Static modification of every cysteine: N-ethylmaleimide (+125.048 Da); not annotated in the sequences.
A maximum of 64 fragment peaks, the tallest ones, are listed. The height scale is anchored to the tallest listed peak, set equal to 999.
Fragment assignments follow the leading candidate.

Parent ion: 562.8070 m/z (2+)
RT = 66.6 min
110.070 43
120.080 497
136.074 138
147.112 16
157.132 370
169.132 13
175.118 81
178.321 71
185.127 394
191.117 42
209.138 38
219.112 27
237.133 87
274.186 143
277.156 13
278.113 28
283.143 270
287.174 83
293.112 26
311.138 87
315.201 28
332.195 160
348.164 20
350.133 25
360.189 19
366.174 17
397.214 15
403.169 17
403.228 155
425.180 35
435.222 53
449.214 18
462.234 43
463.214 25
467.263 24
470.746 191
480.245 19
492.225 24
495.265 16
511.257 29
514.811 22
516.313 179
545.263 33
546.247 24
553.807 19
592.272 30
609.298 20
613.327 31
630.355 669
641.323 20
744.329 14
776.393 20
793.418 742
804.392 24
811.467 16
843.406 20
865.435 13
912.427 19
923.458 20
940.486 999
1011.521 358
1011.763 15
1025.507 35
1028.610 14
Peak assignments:
y1	175.118
y2	274.186
y3	403.228
y4	516.313
y5	630.355
y6	793.418
y6++	397.214
y7	940.486
y7++	470.746
y8	1011.521
b2	185.127
b3	332.195
b5	609.298
y5-NH3	613.327
y6-NH3	776.393
y7-NH3	923.458
y7-NH3++	462.234
b5-NH3	592.272
a2	157.132
precursor-H2O++	553.807
int. AF-CO	191.117
int. AF	219.112
int. YN	278.113
int. FY-CO	283.143
int. FY	311.138
int. FYN	425.180
immonium F	120.080
immonium Y	136.074
Candidate: LAFYNLEVR
Confidence in the match: secure, 99%
Competing matches: none found
PTMs: none | Calculated mass: 1123.6026 Da | Mass error: -2.8 ppm | Share of listed intensity explained: 85% | Cleavages seen: 8 of 8 | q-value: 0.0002

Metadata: The study's record names Yarrowia lipolytica and Rhodotorula toruloides. Sample conditions: strain: IFO0880; material: cells; method: label-free data-dependent acquisition, Orbitrap Fusion Lumos. Digest: trypsin. Fragmentation = HCD.